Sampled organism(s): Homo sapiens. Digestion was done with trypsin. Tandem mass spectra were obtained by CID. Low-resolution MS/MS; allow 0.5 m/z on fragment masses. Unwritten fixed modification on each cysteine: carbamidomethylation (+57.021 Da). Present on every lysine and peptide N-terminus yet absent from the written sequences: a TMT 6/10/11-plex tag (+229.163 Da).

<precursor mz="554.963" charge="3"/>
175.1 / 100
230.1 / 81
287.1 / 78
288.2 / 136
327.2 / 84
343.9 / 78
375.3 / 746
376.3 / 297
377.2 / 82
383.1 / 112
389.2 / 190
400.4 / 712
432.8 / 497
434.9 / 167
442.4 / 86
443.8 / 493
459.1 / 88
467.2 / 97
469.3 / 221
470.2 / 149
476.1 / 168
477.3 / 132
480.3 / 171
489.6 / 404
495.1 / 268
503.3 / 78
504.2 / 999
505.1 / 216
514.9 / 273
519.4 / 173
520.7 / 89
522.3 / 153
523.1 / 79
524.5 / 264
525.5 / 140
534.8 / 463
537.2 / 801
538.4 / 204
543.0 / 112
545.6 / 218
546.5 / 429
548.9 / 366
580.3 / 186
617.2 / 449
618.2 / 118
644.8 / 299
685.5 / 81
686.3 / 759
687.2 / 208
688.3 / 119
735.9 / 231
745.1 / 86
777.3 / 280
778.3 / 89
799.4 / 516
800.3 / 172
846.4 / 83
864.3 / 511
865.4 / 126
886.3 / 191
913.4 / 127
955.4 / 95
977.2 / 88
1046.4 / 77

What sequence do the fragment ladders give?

The precursor at m/z 554.963 with charge 3+ has a neutral mass of 1661.867 Da.

Stepping through the y ions from the C-terminus, beginning from water plus a proton (19.018):
y1 175.1: +156.1 = R
y2 288.2: +113.1 = L/I
y3 375.3: +87.1 = S
y4 504.2: +128.9 = E
y5 617.2: +113.0 = L/I
y6 777.3: +160.1 = C(+57.02)
y7 864.3: +87.0 = S
Subtracting the last y ion from MH+: 798.6 = a gap of unknown composition

b ions, from the N-terminus, starting at a proton (1.007):
b2 476.1: +475.1 = a gap, perhaps D + M, or F + V, or M(+15.99) + V, after taking off the terminal +229.16
b4 686.3: +210.2 = a gap, perhaps L/I + P
b5 799.4: +113.1 = L/I
b7 1046.4: +247.0 = a gap, perhaps C(+57.02) + S

These steps get as far as {475.1}{210.2}LSCLESLR, leaving the gaps open. Each L may be isoleucine.

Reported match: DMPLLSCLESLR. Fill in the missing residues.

Gap 475.1 -> [TMT6plex]-DM (475.230)
Gap 210.2 -> PL (210.137)
Its calculated mass is 1661.868 Da, and the precursor gives 1661.867.

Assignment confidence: almost certain
Marked peaks: 175.1 (y(1)), 287.1 (b(3)++), 288.2 (y(2)), 375.3 (y(3)), 389.2 (y(6)++), 432.8 (y(7)++), 434.9 (b(6)-H2O++), 443.8 (b(6)++), 476.1 (b(2)), 489.6 (y(8)++), 504.2 (y(4)), 505.1 (y(4) isotope), 514.9 (b(7)-H2O++), 545.6 (y(9)++), 548.9 (p-H2O+++), 580.3 (b(8)++), 617.2 (y(5)), 618.2 (y(5) isotope), 644.8 (b(9)++), 686.3 (b(4)), 687.2 (b(4) isotope), 735.9 (b(11)-H2O++), 745.1 (b(11)++), 777.3 (y(6)), 778.3 (y(6) isotope), 799.4 (b(5)), 800.3 (b(5) isotope), 864.3 (y(7)), 865.4 (y(7) isotope), 1046.4 (b(7))